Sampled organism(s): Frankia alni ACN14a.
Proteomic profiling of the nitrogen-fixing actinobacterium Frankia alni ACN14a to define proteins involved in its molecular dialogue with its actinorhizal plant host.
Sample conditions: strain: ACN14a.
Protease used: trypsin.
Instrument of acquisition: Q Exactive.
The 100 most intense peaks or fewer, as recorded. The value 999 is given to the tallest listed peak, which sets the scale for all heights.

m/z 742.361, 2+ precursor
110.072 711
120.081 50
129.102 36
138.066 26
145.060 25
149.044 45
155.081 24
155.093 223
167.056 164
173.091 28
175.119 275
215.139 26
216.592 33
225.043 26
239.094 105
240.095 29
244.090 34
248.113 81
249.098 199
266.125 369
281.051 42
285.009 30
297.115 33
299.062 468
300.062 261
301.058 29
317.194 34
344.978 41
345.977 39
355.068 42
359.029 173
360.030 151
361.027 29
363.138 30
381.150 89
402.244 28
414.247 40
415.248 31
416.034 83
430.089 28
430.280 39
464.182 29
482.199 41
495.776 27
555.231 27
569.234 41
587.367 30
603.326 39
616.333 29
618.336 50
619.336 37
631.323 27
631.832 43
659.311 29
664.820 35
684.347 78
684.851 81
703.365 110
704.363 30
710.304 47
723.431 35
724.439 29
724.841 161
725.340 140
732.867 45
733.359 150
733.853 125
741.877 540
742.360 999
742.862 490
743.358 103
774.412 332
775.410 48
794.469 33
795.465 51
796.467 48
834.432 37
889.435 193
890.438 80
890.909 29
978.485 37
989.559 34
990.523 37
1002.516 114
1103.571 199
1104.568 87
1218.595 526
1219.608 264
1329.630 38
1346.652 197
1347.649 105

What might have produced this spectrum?
HQDTLDASGELAAR
Chance of being right: 0.99

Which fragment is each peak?
immonium H 110.072, int(SG) 145.060, y1 175.119, int(TL) 215.139, int(QD) 244.090, b2-H2O 248.113, b2-NH3 249.098, b2 266.125, y3 317.194, b3-H2O 363.138, b3 381.150, y4 430.280, b4-H2O 464.182, b4 482.199, y6 616.333, y13-H2O++ 664.820, y7 703.365, y7 isotope 704.363, b6 710.304, prec-H2O++ 733.359, prec++ 742.360, prec++ isotope 742.862, prec++ 2nd isotope 743.358, y8 774.412, y8 isotope 775.410, y9 889.435, y9 isotope 890.438, y10 1002.516, y11 1103.571, y11 isotope 1104.568, y12 1218.595, y12 isotope 1219.608, y13-NH3 1329.630, y13 1346.652, y13 isotope 1347.649

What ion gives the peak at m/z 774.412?
mz=774.412; ion=y8; description=the last 8 residues (ASGELAAR), charge 1+

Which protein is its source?
ATPase/kinase associated with arginine transport (argK, Q0RFZ9), residues 258 to 271.

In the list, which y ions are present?
y1, y3, y4, y6, y7, y8, y9, y10, y11, y12 and y13.